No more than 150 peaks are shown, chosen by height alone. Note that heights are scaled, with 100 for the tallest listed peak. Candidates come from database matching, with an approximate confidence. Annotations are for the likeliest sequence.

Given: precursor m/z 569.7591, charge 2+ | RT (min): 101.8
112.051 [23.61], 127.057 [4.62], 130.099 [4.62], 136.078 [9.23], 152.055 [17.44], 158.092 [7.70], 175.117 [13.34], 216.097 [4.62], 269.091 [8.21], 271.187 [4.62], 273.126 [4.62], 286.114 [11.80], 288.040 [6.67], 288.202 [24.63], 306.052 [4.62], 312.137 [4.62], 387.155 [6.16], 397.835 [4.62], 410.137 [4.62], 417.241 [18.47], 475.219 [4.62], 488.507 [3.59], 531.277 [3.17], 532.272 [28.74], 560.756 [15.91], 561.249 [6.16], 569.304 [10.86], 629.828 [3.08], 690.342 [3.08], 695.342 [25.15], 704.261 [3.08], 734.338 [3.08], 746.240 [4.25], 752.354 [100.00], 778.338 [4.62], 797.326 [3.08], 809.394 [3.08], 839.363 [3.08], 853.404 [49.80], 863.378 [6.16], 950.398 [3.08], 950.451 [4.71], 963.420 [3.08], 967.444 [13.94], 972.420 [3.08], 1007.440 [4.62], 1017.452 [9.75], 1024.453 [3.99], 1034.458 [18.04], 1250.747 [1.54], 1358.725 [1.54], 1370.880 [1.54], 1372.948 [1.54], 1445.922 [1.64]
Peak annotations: 136.078 [imm. Y], 158.092 [y1-17], 175.117 [y1], 216.097 [internal NT], 269.091 [b3-17], 286.114 [b3], 288.202 [y2], 387.155 [b4], 417.241 [y3], 475.219 [y8-18(2+)], 532.272 [y4], 560.756 [prec-18(2+)], 561.249 [prec-17(2+)], 695.342 [y5], 704.261 [b7-18], 734.338 [y6-18], 752.354 [y6], 853.404 [y7], 967.444 [y8], 1007.440 [y9-17], 1024.453 [y9]
Matches: {"NGNTGYDEIR": 0.99}
Modifications: none
Molecular formula: C46H71N15O19
Calculated monoisotopic mass: 1137.5051 Da
Intensity explained: 67%
Precursor neutral mass: 1137.504 Da
Residues the ladder does not order: none

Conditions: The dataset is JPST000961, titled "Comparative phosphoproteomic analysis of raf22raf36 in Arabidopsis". Derived from Arabidopsis thaliana. The protease here was trypsin. Instrument = TripleTOF 5600.